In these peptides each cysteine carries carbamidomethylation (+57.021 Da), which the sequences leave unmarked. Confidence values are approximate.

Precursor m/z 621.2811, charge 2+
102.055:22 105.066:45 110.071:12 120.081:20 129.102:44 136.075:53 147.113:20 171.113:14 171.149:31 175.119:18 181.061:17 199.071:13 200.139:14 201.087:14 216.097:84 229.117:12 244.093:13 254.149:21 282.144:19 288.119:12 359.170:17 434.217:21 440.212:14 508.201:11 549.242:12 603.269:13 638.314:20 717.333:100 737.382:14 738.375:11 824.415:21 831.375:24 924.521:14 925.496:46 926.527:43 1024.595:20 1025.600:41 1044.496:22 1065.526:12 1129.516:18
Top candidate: (-17.03)-QAVENPADGAMR (0.99)
Elemental formula: C50H80N16O19S | Intensity explained: 29% | Bonds covered: 6 of 11
Peaks accounted for:
102.06,imm(E)
175.12,y1
244.09,internal ADG
254.15,a3
282.14,b3
359.17,y7^2
434.22,y4
440.21,internal VENP
508.20,b5-NH3
549.24,y5
717.33,y7
831.38,y8
Likely also present: IGM(+15.99)TSVFSAEGK/2 at m/z 621.80, with y1 147.11, b2 171.11, y6 638.31, y7 737.38, y8 824.42, y11 1129.52

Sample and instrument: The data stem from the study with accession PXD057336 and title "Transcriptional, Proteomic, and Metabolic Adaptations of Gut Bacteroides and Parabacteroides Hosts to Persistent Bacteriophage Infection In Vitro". Protease used: trypsin. Acquisition: HCD on Orbitrap Exploris 480.